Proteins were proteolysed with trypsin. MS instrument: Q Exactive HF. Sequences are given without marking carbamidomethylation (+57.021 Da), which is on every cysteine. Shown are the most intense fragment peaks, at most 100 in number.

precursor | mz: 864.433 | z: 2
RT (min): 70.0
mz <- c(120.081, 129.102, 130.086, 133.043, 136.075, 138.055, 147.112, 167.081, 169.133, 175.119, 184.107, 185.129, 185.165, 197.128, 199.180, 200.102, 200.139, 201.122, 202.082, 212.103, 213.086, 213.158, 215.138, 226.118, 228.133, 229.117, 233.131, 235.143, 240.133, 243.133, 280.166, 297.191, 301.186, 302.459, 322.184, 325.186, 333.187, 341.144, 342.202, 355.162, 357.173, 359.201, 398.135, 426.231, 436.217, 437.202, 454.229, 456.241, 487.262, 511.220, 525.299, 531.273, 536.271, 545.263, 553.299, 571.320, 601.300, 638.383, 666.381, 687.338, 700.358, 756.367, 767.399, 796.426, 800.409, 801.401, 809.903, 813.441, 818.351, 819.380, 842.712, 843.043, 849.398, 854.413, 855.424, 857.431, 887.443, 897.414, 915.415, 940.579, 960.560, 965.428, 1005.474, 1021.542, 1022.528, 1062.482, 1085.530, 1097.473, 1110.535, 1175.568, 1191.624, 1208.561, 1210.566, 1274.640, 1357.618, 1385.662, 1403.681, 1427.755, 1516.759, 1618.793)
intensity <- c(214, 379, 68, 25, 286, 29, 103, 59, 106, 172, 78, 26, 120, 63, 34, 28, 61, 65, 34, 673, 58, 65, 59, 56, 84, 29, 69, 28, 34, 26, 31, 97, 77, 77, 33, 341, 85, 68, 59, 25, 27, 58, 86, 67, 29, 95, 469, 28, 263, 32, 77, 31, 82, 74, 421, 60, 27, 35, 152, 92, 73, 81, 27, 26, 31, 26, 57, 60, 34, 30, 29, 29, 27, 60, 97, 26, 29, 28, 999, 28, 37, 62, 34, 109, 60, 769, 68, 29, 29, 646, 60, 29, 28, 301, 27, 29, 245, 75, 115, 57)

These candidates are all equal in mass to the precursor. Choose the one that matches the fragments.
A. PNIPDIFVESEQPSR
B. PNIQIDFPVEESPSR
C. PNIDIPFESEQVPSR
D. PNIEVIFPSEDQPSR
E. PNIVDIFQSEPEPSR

Selected: D, PNIEVIFPSEDQPSR.

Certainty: very strong, 99%
Peaks accounted for: 120.081 Imm-F, 175.119 y1, 184.107 a2, 185.165 internal-VI-28, 200.139 internal-NI-28, 201.122 internal-EV-28, 212.103 b2, 213.158 internal-VI, 215.138 internal-IE-28, 226.118 internal-QP, 228.133 internal-NI, 229.117 internal-EV, 243.133 internal-IE, 297.191 a3, 325.186 b3, 341.144 internal-DQP, 342.202 internal-IEV, 359.201 y3, 426.231 a4, 436.217 b4-18, 437.202 b4-17, 454.229 b4, 487.262 y4, 525.299 a5, 536.271 b5-17, 553.299 b5, 638.383 a6, 666.381 b6, 796.426 b7-17, 813.441 b7, 855.424 parent-18^2, 897.414 y8-18, 915.415 y8, 1062.482 y9, 1175.568 y10, 1274.640 y11, 1385.662 y12-18, 1403.681 y12, 1516.759 y13